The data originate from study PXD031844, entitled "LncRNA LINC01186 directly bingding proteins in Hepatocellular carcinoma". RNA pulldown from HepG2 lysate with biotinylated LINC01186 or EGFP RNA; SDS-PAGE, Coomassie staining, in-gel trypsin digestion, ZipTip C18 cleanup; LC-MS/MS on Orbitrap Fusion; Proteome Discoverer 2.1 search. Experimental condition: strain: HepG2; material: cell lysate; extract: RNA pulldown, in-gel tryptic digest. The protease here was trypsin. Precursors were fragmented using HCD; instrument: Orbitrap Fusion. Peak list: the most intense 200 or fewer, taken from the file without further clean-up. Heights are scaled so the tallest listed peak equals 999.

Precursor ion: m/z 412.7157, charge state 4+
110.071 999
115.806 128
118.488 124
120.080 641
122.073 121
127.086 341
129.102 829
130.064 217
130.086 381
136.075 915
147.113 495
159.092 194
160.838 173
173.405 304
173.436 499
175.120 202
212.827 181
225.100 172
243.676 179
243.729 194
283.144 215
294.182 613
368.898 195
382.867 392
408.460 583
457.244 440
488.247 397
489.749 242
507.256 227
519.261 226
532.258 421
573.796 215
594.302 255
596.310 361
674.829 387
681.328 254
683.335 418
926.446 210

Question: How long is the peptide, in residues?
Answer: Its length is 13 residues.

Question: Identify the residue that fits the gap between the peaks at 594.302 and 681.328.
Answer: Delta = 87.026; match: serine (S) (residue mass 87.032).

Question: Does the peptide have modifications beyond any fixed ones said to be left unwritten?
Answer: No modifications to list.

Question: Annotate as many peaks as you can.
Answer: 147.113: y1 +K, 294.182: y2 +F, 457.244: y3 +Y, 594.302: y4 +H, 681.328: y5 +S, 683.335: y10(2+), 488.247: y11(3+) +P, 507.256: y12(3+) +G, 596.310: b10(2+), 129.102: y1-H2O, 130.086: y1-NH3, 674.829: y10-NH3(2+), 519.261: b9-NH3(2+), 408.460: precursor-NH3(4+), 225.100: int(SH), 110.071: Imm-H, 120.080: Imm-F, 136.075: Imm-Y, 159.092: Imm-W

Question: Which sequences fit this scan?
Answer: KGPQVRDWSHYFK
Reliability: 99%

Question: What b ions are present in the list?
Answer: b10.